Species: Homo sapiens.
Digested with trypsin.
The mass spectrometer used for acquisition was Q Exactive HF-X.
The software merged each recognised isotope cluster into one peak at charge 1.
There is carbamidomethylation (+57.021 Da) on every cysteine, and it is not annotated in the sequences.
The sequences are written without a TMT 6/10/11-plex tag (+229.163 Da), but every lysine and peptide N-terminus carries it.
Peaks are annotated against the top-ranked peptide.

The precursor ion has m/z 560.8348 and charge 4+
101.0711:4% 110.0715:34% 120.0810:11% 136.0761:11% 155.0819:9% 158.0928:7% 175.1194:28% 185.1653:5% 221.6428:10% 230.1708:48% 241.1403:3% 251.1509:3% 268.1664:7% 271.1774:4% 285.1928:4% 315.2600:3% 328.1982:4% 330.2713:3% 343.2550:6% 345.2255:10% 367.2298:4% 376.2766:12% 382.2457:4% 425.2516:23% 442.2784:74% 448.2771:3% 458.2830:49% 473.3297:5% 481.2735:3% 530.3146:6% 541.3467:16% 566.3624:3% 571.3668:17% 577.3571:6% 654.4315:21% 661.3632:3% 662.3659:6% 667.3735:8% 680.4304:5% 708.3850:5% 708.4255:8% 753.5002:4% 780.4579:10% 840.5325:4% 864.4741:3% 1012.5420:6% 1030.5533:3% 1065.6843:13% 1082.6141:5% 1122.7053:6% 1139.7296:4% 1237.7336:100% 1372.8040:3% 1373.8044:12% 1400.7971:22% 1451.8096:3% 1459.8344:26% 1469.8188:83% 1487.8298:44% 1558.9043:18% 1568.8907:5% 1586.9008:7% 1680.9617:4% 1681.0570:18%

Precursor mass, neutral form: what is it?
2239.310 Da, obtained as 4 × (m/z − 1.00728).

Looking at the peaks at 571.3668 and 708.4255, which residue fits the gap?
The distance between the peaks is 137.0587, which fits the residue mass of histidine (H), 137.0589.

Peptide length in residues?
16 amino acid residues.

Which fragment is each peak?
175.1194: y1; 345.2255: y3; 442.2784: y4; 221.6428: y4^2+; 541.3467: y5; 271.1774: y5^2+; 654.4315: y6; 753.5002: y7; 840.5325: y8; 343.2550: b1; 458.2830: b2; 571.3668: b3; 708.4255: b4; 1065.6843: b5; 1122.7053: b6; 1237.7336: b7; 1400.7971: b8; 1487.8298: b9; 1586.9008: b10; 158.0928: y1-NH3; 328.1982: y3-NH3; 425.2516: y4-NH3; 1469.8188: b9-H2O; 1568.8907: b10-H2O; 315.2600: a1; 680.4304: a4; 1372.8040: a8; 1459.8344: a9; 1558.9043: a10; 155.0819: int. PG; 251.1509: int. LH; 268.1664: int. PGL; 530.3146: int. KGD; 667.3735: int. HKGD; 110.0715: Imm-H; 136.0761: Imm-Y; 230.1708: whole tag

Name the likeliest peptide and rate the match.
IDLHKGDYSVLVPGLR (near certain, 99%)

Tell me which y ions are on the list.
y1, y3, y4, y5, y6, y7 and y8.

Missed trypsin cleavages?
The peptide has 1, after K5.

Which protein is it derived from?
Prolow-density lipoprotein receptor-related protein 1 (LRP1, Q07954), residues 1282 to 1297.

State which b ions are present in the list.
b1, b2, b3, b4, b5, b6, b7, b8, b9 and b10.